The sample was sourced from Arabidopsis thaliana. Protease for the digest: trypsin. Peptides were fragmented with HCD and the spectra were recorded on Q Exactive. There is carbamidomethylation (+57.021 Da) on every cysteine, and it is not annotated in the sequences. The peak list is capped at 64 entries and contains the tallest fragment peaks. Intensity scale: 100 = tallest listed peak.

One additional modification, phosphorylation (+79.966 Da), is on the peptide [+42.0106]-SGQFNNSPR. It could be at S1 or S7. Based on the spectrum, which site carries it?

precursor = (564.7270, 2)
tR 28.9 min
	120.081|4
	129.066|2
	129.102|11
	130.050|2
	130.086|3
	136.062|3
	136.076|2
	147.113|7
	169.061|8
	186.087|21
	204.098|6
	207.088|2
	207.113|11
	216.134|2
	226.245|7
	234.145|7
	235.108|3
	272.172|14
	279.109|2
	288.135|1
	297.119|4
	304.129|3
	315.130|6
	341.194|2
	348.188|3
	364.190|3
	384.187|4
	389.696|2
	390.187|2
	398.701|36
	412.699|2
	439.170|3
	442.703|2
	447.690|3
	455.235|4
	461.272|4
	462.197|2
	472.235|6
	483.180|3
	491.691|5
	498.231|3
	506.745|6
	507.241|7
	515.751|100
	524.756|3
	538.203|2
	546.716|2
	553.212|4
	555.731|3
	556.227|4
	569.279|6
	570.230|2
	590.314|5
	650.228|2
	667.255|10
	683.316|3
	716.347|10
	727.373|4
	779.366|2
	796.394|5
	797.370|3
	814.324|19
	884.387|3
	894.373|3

The peptide is [+42.0106]-SGQFNNS[+79.9663]PR, with the modification on S7. Take b(3) at 315.130, y(5) at 667.255 and y(6) at 814.324: this evidence fits S7 and not S1.

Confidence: confident
Ion assignments:
m/z 120.081: imm. F
m/z 130.050: b(1)
m/z 169.061: b(2)-H2O
m/z 272.172: y(2)
m/z 297.119: b(3)-H2O
m/z 315.130: b(3)
m/z 341.194: y(3)-H3PO4
m/z 439.170: y(3)
m/z 455.235: y(4)-H3PO4
m/z 462.197: b(4)
m/z 491.691: y(8)-NH3^2
m/z 553.212: y(4)
m/z 569.279: y(5)-H3PO4
m/z 650.228: y(5)-NH3
m/z 667.255: y(5)
m/z 716.347: y(6)-H3PO4
m/z 814.324: y(6)